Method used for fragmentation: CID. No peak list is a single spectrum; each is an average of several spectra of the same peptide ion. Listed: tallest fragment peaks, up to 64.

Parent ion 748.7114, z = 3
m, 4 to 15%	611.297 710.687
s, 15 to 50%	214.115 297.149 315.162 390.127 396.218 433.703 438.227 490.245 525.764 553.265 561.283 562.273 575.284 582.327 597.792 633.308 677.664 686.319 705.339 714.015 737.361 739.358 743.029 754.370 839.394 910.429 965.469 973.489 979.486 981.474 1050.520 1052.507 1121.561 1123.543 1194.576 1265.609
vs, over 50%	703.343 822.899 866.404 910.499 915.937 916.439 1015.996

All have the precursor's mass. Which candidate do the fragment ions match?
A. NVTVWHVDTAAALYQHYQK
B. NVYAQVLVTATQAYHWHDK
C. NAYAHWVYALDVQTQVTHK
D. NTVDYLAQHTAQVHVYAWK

A = NVTVWHVDTAAALYQHYQK. The number of matched b and y ions is 26 for A, 2 for B, 0 for C and 3 for D.

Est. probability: 99%
Peak assignments: 214.115 -> b2; 297.149 -> b3-H2O; 315.162 -> b3; 396.218 -> b4-H2O; 433.703 -> y6++; 438.227 -> y3; 490.245 -> y7++; 525.764 -> y8++; 553.265 -> b10-H2O++; 561.283 -> y9++; 562.273 -> b10++; 575.284 -> y4; 597.792 -> b11++; 633.308 -> b12++; 677.664 -> y17+++; 686.319 -> y5-NH3; 703.343 -> y5; 710.687 -> y18+++; 737.361 -> b6; 743.029 -> p-NH3+++; 754.370 -> y13++; 822.899 -> y14++; 866.404 -> y6; 915.937 -> y15++; 916.439 -> y15++ 13C; 965.469 -> y16++; 979.486 -> y7; 1015.996 -> y17++; 1050.520 -> y8; 1052.507 -> b9; 1121.561 -> y9; 1123.543 -> b10; 1194.576 -> b11; 1265.609 -> b12